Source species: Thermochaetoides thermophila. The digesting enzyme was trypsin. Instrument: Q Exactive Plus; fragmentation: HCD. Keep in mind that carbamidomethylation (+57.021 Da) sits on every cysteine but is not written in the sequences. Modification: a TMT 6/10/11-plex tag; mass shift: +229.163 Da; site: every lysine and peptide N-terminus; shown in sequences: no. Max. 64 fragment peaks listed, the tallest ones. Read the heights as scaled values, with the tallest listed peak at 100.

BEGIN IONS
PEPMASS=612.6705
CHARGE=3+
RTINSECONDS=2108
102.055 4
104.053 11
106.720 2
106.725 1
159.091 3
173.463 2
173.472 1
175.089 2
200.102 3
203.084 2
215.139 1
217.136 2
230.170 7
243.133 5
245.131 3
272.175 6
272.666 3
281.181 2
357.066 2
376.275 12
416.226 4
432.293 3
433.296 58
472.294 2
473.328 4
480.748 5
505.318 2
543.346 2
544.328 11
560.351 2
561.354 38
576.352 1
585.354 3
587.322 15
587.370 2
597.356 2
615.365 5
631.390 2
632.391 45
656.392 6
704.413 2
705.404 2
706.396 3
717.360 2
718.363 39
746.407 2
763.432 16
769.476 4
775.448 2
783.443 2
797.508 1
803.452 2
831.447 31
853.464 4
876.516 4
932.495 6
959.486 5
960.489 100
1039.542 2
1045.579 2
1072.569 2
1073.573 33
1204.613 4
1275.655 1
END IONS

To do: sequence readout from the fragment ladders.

Precursor at m/z 612.6705 and 3+, hence neutral mass 1834.990 Da.

y ladder (C-terminus first), start = water + proton (19.018):
y1 376.275: +357.257 = K(+229.16)
y2 433.296: +57.021 = G
y3 561.354: +128.058 = Q
y4 632.391: +71.037 = A
y5 763.432: +131.041 = M
y6 876.516: +113.084 = L/I
Subtracting the last y ion from MH+: 959.48 = a gap, left open

With a proton (1.007) as the starting point, the b ladder from the N-terminus reads:
b2 472.294: +471.287 = a gap that may be E + L/I, after taking off the terminal +229.16 (this step gives no order)
b3 587.322: +115.028 = D
b4 718.363: +131.041 = M
b5 831.447: +113.084 = L/I
b6 960.489: +129.042 = E
b7 1073.573: +113.084 = L/I
b8 1204.613: +131.040 = M
b9 1275.655: +71.042 = A
Subtracting water and the last b ion from MH+: 542.33 = a gap, left open

That gives <gap 471.287>DMLELMAQGK; these steps do not settle the rest. L is written for L/I.

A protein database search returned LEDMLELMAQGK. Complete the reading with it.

471.287: [+229.1629]-LE, 471.290 by calculation
Calculated mass 1834.994 Da; observed 1834.990 Da.

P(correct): 99%
Fragment ions:
960.489	b6
433.296	y2
632.391	y4
718.363	b4
561.354	y3
1073.573	b7
831.447	b5
763.432	y5
587.322	b3
376.275	y1
544.328	y3-NH3
104.053	imm(M)
230.170	tag ion
932.495	a6
615.365	y4-NH3
243.133	int(LE)
102.055	imm(E)
1204.613	b8
876.516	y6
200.102	int(AQ)
272.666	y3-NH3++
245.131	int(ML)
217.136	int(ML-CO)
1045.579	a7
543.346	y3-H2O
803.452	a5
746.407	y5-NH3
281.181	y3++
203.084	int(MA)
175.089	int(MA-CO)
472.294	b2
1275.655	b9
215.139	int(LE-CO)